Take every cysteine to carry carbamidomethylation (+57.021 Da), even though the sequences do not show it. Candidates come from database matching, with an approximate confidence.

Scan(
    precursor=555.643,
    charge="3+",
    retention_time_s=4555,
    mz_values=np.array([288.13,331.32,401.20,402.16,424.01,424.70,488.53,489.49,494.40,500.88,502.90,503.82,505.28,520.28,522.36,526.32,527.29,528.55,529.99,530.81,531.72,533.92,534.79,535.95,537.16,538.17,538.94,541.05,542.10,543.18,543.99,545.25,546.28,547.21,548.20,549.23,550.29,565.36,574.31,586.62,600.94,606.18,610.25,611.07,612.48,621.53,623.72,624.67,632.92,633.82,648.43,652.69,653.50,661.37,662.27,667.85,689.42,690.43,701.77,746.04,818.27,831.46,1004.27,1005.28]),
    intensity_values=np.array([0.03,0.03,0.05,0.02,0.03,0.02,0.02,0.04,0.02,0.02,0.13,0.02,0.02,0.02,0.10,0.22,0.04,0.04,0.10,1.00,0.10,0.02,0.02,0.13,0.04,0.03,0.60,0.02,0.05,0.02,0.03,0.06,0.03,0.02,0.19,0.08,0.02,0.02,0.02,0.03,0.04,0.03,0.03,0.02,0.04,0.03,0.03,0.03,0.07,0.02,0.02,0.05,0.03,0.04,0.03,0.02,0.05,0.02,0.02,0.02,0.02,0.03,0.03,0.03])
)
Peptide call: no reliable match
Measured neutral mass: 1663.907 Da

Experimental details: Protein digestion was performed with trypsin. The data were collected using CID fragmentation. Fragment tolerance: 0.5 m/z.